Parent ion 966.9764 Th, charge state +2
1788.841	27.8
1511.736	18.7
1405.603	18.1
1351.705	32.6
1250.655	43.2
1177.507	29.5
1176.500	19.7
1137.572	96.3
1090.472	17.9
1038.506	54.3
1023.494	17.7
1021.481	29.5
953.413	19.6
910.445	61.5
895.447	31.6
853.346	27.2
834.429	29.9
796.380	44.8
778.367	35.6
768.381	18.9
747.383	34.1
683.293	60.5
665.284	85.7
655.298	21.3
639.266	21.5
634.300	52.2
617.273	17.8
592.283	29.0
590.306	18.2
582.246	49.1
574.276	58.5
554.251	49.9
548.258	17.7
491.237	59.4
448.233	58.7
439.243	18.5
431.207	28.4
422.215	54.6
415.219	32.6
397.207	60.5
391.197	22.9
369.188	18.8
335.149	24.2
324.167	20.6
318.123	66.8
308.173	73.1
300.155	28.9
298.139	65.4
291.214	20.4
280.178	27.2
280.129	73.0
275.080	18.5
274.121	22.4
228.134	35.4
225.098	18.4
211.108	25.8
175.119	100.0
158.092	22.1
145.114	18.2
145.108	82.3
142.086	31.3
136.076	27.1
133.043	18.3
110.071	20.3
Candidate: (+144.10)-YNC(+57.02)TIVQYIGELC(+57.02)R, probability 0.99
Formula: C81[13C]3H133N22[15N]O25S2
Mass error: +1.4 ppm
Explained intensity: 65%
Bond coverage: 12 of 13
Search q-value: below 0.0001
Source protein: Long-chain fatty acid transport protein 4 (Slc27a4, Q91VE0)
Organism: Mus musculus
Measured neutral mass: 1931.938 Da
Residues whose order the peaks leave open: G10-E11
Peak annotations: 133.043 is imm. C(cam), 136.076 is imm. Y, 145.108 is tag ion, 158.092 is y1-NH3, 175.119 is y1, 228.134 is int. VQ, 274.121 is int. LC(+57.02), 275.080 is int. NC(+57.02), 280.178 is a1, 300.155 is int. IGE, 308.173 is b1, 318.123 is y2-NH3, 335.149 is y2, 391.197 is int. VQY, 422.215 is b2, 431.207 is y3-NH3, 448.233 is y3, 554.251 is a3, 582.246 is b3, 617.273 is y5-NH3, 634.300 is y5, 655.298 is a4, 665.284 is b4-H2O, 683.293 is b4, 747.383 is y6, 768.381 is a5, 778.367 is b5-H2O, 796.380 is b5, 895.447 is b6, 910.445 is y7, 1021.481 is y8-NH3, 1038.506 is y8, 1137.572 is y9, 1250.655 is y10, 1351.705 is y11, 1511.736 is y12

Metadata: Species of origin: Mus musculus. Sample details: material: sperm; itraq mix: Cmtm4 knockout and wild type. The proteins had been digested by trypsin. Tandem mass spectra were obtained on Q Exactive.